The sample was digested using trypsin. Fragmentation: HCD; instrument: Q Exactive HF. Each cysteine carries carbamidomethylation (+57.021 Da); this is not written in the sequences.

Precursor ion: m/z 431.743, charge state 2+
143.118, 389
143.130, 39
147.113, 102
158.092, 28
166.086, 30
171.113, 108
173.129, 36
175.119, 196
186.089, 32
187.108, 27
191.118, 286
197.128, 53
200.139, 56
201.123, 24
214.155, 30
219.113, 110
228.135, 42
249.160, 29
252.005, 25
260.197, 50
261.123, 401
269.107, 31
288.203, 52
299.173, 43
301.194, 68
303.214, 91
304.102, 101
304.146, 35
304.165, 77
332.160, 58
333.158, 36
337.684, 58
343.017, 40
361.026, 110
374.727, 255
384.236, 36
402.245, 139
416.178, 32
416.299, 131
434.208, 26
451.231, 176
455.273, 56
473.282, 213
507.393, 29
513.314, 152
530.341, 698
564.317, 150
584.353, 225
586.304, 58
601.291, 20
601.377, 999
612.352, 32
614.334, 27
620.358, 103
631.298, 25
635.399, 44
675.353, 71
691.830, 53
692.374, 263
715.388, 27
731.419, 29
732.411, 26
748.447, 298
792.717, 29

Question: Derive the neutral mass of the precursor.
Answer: It comes to 861.471 Da, via (m/z − 1.00728) × 2.

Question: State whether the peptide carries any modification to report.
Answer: Modifications to report: none.

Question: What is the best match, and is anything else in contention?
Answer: AVQIFER
Confidence in the match: 0.98

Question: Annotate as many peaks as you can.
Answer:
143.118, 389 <a2>
143.130, 39 <?>
147.113, 102 <?>
158.092, 28 <y1-NH3>
166.086, 30 <?>
171.113, 108 <b2>
173.129, 36 <?>
175.119, 196 <y1>
186.089, 32 <?>
187.108, 27 <?>
191.118, 286 <?>
197.128, 53 <?>
200.139, 56 <?>
201.123, 24 <?>
214.155, 30 <?>
219.113, 110 <?>
228.135, 42 <?>
249.160, 29 <?>
252.005, 25 <?>
260.197, 50 <?>
261.123, 401 <?>
269.107, 31 <?>
288.203, 52 <?>
299.173, 43 <b3>
301.194, 68 <?>
303.214, 91 <?>
304.102, 101 <?>
304.146, 35 <?>
304.165, 77 <y2>
332.160, 58 <?>
333.158, 36 <?>
337.684, 58 <y5-H2O²⁺>
343.017, 40 <?>
361.026, 110 <?>
374.727, 255 <?>
384.236, 36 <?>
402.245, 139 <?>
416.178, 32 <?>
416.299, 131 <?>
434.208, 26 <y3-NH3>
451.231, 176 <y3>
455.273, 56 <?>
473.282, 213 <?>
507.393, 29 <?>
513.314, 152 <?>
530.341, 698 <?>
564.317, 150 <y4>
584.353, 225 <?>
586.304, 58 <?>
601.291, 20 <?>
601.377, 999 <?>
612.352, 32 <?>
614.334, 27 <?>
620.358, 103 <?>
631.298, 25 <?>
635.399, 44 <?>
675.353, 71 <y5-NH3>
691.830, 53 <?>
692.374, 263 <y5>
715.388, 27 <?>
731.419, 29 <?>
732.411, 26 <?>
748.447, 298 <?>
792.717, 29 <?>

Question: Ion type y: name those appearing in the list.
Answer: y1, y2, y3, y4 and y5.

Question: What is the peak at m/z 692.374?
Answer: m/z 692.374 is assigned as y5, that is, the last 5 residues (QIFER), charge 1+.

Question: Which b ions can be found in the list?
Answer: b2 and b3.

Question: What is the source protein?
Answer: Deoxyguanosine kinase (DGUOK, A0AAA9SB42), residues 167 to 173.